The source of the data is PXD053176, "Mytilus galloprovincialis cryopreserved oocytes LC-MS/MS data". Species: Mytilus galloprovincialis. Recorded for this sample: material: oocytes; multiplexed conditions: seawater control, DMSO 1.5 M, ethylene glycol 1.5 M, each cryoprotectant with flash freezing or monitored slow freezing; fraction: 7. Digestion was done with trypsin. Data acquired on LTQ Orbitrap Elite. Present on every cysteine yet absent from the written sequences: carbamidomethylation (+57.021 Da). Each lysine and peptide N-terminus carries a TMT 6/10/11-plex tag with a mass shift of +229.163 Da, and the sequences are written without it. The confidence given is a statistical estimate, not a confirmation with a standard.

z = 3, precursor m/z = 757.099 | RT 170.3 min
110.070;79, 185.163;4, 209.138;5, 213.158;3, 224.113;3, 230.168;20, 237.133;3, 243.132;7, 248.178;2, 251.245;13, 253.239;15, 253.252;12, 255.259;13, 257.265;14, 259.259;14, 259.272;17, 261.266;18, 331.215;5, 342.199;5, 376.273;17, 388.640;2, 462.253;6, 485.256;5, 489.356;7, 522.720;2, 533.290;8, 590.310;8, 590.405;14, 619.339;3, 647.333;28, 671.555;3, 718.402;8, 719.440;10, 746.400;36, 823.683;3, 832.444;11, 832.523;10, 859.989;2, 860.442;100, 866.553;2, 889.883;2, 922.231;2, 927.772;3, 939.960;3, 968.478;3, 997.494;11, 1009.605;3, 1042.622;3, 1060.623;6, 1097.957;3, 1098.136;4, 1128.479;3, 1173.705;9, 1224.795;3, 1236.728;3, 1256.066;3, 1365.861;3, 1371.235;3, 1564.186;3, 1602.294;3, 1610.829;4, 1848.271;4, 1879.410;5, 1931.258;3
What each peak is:
y1: 376.273
y2: 489.356
y3: 590.405
y4: 719.440
y5: 832.523
y7: 1060.623
y8: 1173.705
b1: 331.215
b2: 462.253
b3: 533.290
b4: 590.310
b5: 647.333
b6: 746.400
b7: 860.442
b8: 997.494
y7-H2O: 1042.622
y14-H2O(2+): 859.989
a5: 619.339
a6: 718.402
a7: 832.444
int VI-CO: 185.163
int HV-CO: 209.138
int VI: 213.158
int HV: 237.133
int IE: 243.132
int VIE: 342.199
imm H: 110.070
intact tag: 230.168
Shortlist:
* TMAGGVNHVIEVLETIK	99%
Modifications: only the fixed ones
Formula: C95[13C]8H175N23[15N]2O29S
Matched intensity: 68%
From protein: Peptidase M3A/M3B catalytic domain-containing protein (MGAL_10B067215, A0A8B6FN77)
Species: Mytilus galloprovincialis
Measured neutral mass: 2268.275 Da
Order taken from the database: E11-V12